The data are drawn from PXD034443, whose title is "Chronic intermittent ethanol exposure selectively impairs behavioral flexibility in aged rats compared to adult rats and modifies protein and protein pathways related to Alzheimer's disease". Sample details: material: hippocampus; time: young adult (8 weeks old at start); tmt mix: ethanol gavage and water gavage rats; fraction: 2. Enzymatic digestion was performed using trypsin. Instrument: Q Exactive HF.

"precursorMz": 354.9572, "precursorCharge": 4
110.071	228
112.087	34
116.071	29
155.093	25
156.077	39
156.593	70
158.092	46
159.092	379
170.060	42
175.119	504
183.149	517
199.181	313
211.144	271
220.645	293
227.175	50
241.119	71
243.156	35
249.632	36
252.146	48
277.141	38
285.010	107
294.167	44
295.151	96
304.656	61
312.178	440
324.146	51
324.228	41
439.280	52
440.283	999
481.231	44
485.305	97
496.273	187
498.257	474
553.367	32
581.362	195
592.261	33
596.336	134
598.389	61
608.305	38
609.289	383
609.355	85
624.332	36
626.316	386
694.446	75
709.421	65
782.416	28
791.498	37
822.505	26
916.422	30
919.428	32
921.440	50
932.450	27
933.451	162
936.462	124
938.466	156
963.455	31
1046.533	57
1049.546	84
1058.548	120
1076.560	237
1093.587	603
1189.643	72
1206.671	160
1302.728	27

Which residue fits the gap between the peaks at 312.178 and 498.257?
The gap comes to 186.079. The residue that fits is tryptophan (W), residue mass 186.079.

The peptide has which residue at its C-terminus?
Arginine, symbol R.

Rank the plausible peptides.
  [TMTpro]-PLLYQWHR [0.99]

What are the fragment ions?
110.07  immonium H
112.09  immonium R-NH3
156.59  y2++
158.09  y1-NH3+
159.09  immonium W
175.12  y1+
241.12  y3-NH3++
249.63  y3++
294.17  y2-H2O+
295.15  y2-NH3+
312.18  y2+
481.23  y3-NH3+
498.26  y3+
608.31  y4-H2O+
609.29  y4-NH3+
626.32  y4+
791.50  b4+